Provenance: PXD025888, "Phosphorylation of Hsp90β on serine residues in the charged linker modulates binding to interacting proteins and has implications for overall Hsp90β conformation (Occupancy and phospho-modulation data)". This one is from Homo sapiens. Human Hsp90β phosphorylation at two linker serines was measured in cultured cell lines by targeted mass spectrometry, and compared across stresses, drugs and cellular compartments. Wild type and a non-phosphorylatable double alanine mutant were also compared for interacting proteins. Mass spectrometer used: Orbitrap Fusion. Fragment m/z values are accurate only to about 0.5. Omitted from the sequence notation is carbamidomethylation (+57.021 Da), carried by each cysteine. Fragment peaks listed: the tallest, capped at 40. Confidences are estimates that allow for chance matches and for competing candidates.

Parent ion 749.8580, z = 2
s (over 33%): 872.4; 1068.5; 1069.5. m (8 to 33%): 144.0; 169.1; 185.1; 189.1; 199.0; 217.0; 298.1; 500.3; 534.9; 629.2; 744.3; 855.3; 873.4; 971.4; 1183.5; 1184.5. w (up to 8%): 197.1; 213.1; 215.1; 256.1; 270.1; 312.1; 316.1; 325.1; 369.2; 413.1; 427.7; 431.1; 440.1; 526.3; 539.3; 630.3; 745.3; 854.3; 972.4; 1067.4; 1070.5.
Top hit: DTVDPVQDEMLAR(+10), 99%
Mods: a heavy SILAC label on R13
Molecular formula: C55[13C]6H101N13[15N]4O24S
Theoretical neutral mass: 1497.7009 Da
Error: +0.4 ppm
Explained intensity: 85%
Bonds covered: 11 of 12
Protein match: DNA replication licensing factor MCM2 (MCM2, P49736)
Protein's organism: Homo sapiens
Order not shown by the fragments: D1-T2
Ion assignments:
185.1 y1
189.1 a2
199.0 b2-H2O
217.0 b2
256.1 y2
298.1 b3-H2O
316.1 b3
369.2 y3
413.1 b4-H2O
427.7 y7-H2O++
431.1 b4
500.3 y4
534.9 y9++
629.2 y5
630.3 y5 13C
744.3 y6
745.3 y6 13C
854.3 y7-H2O
855.3 y7-NH3
872.4 y7
873.4 y7 13C
971.4 y8
972.4 y8 13C
1068.5 y9
1069.5 y9 13C
1183.5 y10
1184.5 y10 13C